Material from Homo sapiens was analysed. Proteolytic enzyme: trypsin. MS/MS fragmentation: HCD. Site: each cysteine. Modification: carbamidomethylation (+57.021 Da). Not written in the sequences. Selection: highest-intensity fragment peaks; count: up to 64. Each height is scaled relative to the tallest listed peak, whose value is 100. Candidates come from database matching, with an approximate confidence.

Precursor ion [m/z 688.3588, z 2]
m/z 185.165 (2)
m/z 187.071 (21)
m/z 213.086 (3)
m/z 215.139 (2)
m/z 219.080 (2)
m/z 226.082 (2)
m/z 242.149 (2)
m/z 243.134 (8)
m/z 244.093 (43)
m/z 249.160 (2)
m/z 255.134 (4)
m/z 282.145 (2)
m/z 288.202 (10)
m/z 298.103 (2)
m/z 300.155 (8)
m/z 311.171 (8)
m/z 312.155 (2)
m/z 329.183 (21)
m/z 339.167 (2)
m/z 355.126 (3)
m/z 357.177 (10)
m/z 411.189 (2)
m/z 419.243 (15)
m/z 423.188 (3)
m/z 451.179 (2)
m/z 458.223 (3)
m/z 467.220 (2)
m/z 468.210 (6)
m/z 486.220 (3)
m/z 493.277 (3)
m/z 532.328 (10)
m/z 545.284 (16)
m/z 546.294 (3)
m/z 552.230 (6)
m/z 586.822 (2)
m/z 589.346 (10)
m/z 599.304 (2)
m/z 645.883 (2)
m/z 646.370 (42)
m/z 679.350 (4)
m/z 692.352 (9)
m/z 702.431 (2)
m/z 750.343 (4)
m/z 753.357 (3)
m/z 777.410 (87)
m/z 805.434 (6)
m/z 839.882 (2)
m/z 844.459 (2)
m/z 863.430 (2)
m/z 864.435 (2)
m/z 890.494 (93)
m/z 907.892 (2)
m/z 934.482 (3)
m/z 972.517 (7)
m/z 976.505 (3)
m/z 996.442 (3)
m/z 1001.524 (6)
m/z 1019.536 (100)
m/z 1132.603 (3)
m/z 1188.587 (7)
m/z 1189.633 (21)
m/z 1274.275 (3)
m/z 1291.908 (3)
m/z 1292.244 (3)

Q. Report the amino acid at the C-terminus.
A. The residue is arginine (R).

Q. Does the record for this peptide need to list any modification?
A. Yes, it carries deamidation on Q5.

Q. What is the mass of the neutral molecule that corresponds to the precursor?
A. 1374.703 Da, the result of (m/z minus 1.00728) times 2.

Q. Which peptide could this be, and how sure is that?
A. GEGLQ(+0.98)LMNLMLR (99%)

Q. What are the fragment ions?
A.
187.071 b2
215.139 internal LQ(+0.98)-CO
226.082 b3-H2O
243.134 internal LQ(+0.98)
244.093 b3
282.145 internal EGL-H2O
288.202 y2
300.155 internal EGL
329.183 a4
339.167 b4-H2O
357.177 b4
419.243 y3
458.223 a5
468.210 b5-H2O
486.220 b5
532.328 y4
599.304 b6
646.370 y5
679.350 p-H2O++
777.410 y6
890.494 y7
1019.536 y8
1189.633 y10